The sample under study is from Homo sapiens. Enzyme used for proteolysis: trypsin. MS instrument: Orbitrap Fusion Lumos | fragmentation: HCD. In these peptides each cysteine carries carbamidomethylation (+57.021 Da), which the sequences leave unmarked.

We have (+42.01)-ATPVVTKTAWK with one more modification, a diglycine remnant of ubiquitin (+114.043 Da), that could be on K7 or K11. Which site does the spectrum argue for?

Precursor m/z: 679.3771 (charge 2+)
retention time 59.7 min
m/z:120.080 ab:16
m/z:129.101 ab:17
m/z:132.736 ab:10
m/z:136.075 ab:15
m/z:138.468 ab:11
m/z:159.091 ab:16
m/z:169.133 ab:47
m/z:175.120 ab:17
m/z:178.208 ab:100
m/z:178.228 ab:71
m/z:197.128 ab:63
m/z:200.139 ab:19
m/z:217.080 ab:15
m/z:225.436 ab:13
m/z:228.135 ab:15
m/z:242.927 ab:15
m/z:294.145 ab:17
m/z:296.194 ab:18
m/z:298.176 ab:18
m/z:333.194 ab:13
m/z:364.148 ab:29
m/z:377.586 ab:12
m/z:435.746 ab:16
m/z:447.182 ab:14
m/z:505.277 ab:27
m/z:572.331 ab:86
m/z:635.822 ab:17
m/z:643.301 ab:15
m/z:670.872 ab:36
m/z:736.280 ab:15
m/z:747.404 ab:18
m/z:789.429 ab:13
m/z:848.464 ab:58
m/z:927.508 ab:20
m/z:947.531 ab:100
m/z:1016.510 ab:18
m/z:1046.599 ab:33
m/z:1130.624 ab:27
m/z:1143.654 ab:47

Ion evidence (y2+ at 333.194 and y4+ at 505.277) fits K7, not K11. The site is K7, and the peptide is written (+42.01)-ATPVVTK(+114.04)TAWK.

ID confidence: 99%
Assigned peaks:
y7+ 947.531
y9++ 572.331
int(PV) 197.128
y6+ 848.464
int(PV-CO) 169.133
y9+ 1143.654
y8+ 1046.599
y4+ 505.277
int(TPV) 298.176
b3-H2O+ 294.145
y1-H2O+ 129.101
immonium W 159.091
y2+ 333.194